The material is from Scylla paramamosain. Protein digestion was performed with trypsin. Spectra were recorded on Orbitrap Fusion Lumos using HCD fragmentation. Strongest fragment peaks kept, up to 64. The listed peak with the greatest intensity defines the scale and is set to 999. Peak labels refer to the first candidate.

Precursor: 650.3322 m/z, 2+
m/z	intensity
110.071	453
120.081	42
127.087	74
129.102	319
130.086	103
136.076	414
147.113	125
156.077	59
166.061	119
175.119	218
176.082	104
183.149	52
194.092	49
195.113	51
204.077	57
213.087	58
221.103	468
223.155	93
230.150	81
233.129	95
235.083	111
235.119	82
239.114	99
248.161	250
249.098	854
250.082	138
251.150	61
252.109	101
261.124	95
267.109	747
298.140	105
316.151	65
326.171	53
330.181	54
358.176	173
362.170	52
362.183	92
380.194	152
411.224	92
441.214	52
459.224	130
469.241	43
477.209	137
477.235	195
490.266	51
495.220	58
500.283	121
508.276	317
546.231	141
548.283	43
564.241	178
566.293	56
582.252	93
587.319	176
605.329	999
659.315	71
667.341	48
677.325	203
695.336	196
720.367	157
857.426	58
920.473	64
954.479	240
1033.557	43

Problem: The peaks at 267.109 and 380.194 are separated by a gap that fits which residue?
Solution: The residue matching the gap of 113.085 is leucine or isoleucine (L/I), residue mass 113.084.

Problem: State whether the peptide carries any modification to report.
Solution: No modifications to list.

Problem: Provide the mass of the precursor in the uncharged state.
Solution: M = (m/z − 1.00728) × 2 = 1298.650 Da.

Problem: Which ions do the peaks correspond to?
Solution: 147.113: y_1 +K; 248.161: y_2 +T; 411.224: y_3 +Y; 508.276: y_4 +P; 605.329: y_5 +P; 920.473: y_8 +DSL; 1033.557: y_9 +I; 267.109: b_2 +EH; 380.194: b_3 +I; 495.220: b_4 +D; 582.252: b_5 +S; 695.336: b_6 +L; 129.102: y_1-H2O; 130.086: y_1-NH3; 230.150: y_2-H2O; 490.266: y_4-H2O; 587.319: y_5-H2O; 249.098: b_2-H2O; 362.183: b_3-H2O; 477.209: b_4-H2O; 564.241: b_5-H2O; 677.325: b_6-H2O; 239.114: a_2; 667.341: a_6; 195.113: PP internal; 223.155: HI-CO internal; 233.129: PY-CO internal; 251.150: HI internal; 261.124: PY internal; 298.140: IDS-H2O internal; 316.151: IDS internal; 358.176: PPY internal; 362.170: PYT internal; 459.224: PPYT internal; 110.071: immonium H; 136.076: immonium Y

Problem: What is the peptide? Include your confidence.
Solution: EHIDSLPPYTK (very high, 99%)

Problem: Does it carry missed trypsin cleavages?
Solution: No.